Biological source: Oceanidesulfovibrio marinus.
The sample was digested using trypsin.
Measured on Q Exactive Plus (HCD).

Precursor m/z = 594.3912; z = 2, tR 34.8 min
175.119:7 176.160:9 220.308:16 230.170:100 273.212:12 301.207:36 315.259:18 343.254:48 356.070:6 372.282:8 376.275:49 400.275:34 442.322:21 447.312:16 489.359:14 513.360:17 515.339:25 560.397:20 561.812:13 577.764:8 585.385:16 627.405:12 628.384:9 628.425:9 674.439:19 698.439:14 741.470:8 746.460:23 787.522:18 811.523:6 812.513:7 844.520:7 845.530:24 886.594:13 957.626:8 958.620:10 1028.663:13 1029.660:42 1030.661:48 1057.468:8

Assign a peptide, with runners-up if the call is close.
(tmt)-LVGEIAK(tmt) (0.85); else (tmt)-IVEGIAK(tmt) (0.15)
Different peptides fit this precursor.

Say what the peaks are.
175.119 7 unassigned
176.160 9 unassigned
220.308 16 unassigned
230.170 100 cleaved tag
273.212 12 unassigned
301.207 36 unassigned
315.259 18 a_1
343.254 48 b_1
356.070 6 unassigned
372.282 8 unassigned
376.275 49 y_1
400.275 34 unassigned
442.322 21 b_2
447.312 16 y_2
489.359 14 unassigned
513.360 17 unassigned
515.339 25 unassigned
560.397 20 y_3
561.812 13 unassigned
577.764 8 unassigned
585.385 16 parent-H2O²⁺
627.405 12 unassigned
628.384 9 b_4
628.425 9 unassigned
674.439 19 unassigned
698.439 14 unassigned
741.470 8 b_5
746.460 23 y_5
787.522 18 unassigned
811.523 6 unassigned
812.513 7 b_6
844.520 7 unassigned
845.530 24 y_6
886.594 13 unassigned
957.626 8 unassigned
958.620 10 unassigned
1028.663 13 unassigned
1029.660 42 unassigned
1030.661 48 unassigned
1057.468 8 unassigned